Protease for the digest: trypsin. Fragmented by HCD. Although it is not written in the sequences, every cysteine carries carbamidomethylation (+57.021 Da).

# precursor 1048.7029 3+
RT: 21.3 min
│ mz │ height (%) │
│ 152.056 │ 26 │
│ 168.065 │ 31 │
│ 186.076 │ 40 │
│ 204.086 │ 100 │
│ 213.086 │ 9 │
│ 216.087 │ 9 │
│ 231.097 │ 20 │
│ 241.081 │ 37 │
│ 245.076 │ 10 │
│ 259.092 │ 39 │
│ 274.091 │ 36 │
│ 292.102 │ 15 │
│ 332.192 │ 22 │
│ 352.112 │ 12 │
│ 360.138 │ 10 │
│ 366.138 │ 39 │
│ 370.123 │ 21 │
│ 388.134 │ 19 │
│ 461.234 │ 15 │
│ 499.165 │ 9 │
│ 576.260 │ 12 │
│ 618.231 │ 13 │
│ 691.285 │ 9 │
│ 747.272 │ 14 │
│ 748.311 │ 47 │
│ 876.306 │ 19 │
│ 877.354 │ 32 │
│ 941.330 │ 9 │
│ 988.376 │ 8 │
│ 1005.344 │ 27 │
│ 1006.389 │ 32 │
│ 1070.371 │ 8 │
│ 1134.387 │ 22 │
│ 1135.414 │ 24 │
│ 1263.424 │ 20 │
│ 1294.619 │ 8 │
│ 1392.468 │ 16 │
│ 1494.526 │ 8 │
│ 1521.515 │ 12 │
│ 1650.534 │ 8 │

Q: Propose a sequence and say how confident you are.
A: TEEEEEEEEEEEEDDEEEEGDDEGQK, confident, 99%

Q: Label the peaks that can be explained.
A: b(2)-H2O = 213.086, b(2) = 231.097, internal EE-H2O = 241.081, internal ED = 245.076, internal EE = 259.092, y(3) = 332.192, b(3) = 360.138, y(7)-NH3^2 = 366.138, internal EEE-H2O = 370.123, internal EEE = 388.134, y(4) = 461.234, y(5) = 576.260, y(6) = 691.285, b(6) = 747.272, y(7) = 748.311, b(7) = 876.306, y(8) = 877.354, y(16)^2 = 941.330, y(9)-H2O = 988.376, b(8) = 1005.344, y(9) = 1006.389, y(18)^2 = 1070.371, b(9) = 1134.387, b(10) = 1263.424, b(11) = 1392.468, y(13) = 1494.526, b(12) = 1521.515

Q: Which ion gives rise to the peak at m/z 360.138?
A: The ion at m/z 360.138 is b(3), corresponding to the first 3 residues (TEE), charge 1+.

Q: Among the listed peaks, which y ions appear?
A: y3, y4, y5, y6, y7, y8, y9, y13, y16 and y18.